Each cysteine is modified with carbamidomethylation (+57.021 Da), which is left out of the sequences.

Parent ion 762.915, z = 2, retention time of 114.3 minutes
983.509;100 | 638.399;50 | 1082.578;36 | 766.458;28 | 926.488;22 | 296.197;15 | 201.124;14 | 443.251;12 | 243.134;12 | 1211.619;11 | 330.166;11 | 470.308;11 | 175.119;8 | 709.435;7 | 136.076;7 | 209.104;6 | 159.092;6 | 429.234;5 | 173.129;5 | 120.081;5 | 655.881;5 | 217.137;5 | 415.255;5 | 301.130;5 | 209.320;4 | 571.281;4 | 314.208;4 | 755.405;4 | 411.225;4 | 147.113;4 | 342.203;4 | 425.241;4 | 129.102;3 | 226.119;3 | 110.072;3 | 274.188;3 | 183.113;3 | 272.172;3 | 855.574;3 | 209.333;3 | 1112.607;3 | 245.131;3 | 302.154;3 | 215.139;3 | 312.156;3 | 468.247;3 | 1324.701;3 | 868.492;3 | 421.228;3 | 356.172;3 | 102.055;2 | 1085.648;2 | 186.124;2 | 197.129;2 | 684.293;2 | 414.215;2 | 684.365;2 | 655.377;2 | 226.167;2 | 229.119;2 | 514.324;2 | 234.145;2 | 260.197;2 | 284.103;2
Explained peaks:
ion	m/z
Imm-E	102.055
a2	173.129
y1	175.119
b2-18	183.113
internal PV	197.129
b2	201.124
internal LE-28	215.139
internal GAP	226.119
internal EV	229.119
internal LE	243.134
y2	274.188
b3-18	296.197
internal SLE-18	312.156
b3	314.208
internal SLE	330.166
internal LEV	342.203
a4	415.255
b4-18	425.241
internal SLEV	429.234
b4	443.251
y4	470.308
y6	638.399
y7	709.435
y8	766.458
y9	926.488
y10	983.509
y11	1082.578
y12	1211.619
y13	1324.701
First choice: LSLEVGCGAPAPVVR
Est. probability: 99%
Modifications: only the fixed ones
Chemical formula: C66H113N19O20S
Theoretical neutral mass: 1523.8130 Da
Backbone bonds with an ion: 11 of 14
Residues the ladder does not order: L1-S2, P10-A11, P12-V13

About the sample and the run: Taxon: Homo sapiens. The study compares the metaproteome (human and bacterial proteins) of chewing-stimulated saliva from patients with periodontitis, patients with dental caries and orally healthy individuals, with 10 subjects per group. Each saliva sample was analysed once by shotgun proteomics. Conditions of this sample: material: stimulated saliva; extract: LysC and trypsin digest; method: nano-LC C18 reversed phase, Q Exactive HF, top12 DDA HCD. The peptide ions were fragmented by HCD.